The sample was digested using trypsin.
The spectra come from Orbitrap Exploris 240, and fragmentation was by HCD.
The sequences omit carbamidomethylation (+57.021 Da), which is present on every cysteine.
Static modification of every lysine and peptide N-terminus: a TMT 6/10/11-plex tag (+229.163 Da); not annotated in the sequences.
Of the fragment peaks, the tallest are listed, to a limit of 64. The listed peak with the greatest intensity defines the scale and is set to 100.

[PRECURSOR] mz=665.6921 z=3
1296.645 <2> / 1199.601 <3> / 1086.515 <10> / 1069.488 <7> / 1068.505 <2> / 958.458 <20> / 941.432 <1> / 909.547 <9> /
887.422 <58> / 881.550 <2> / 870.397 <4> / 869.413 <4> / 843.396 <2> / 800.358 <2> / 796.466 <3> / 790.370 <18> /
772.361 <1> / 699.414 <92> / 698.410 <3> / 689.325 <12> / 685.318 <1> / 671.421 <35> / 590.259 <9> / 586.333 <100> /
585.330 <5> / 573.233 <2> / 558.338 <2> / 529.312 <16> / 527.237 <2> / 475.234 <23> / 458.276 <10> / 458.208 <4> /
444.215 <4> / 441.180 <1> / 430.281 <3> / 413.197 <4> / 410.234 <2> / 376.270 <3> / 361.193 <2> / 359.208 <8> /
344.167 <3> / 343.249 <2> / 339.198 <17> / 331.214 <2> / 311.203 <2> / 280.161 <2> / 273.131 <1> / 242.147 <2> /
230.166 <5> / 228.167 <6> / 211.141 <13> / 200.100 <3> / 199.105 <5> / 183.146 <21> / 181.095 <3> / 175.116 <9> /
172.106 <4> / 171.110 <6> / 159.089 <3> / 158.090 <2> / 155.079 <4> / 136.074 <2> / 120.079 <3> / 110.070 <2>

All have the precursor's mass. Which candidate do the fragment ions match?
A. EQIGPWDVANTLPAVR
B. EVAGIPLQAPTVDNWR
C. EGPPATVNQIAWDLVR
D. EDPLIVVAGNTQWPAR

B
b and y ions that find a matching peak: 2 for A, 19 for B, 2 for C and 3 for D.

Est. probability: 0.99
Explained peaks:
y1	175.116
y2	361.193
y3	475.234
y4	590.259
y5	689.325
y6	790.370
y7	887.422
y7++	444.215
y8	958.458
y9	1086.515
y10	1199.601
y11	1296.645
b1	359.208
b2	458.276
b3	529.312
b4	586.333
b5	699.414
b6	796.466
b7	909.547
y1-NH3	158.090
y2-NH3	344.167
y3-NH3	458.208
y4-NH3	573.233
y6-H2O	772.361
y7-H2O	869.413
y7-NH3	870.397
y8-NH3	941.432
y9-H2O	1068.505
y9-NH3	1069.488
a1	331.214
a2	430.281
a4	558.338
a5	671.421
a7	881.550
internal VA	171.110
internal QA-CO	172.106
internal PT-H2O	181.095
internal IP-CO	183.146
internal PT	199.105
internal QA	200.100
internal IP	211.141
internal LQ	242.147
internal PLQ	339.198
internal PLQA	410.234
internal PTVD	413.197
internal PTVDN	527.237
imm. W	159.089
tag ion	230.166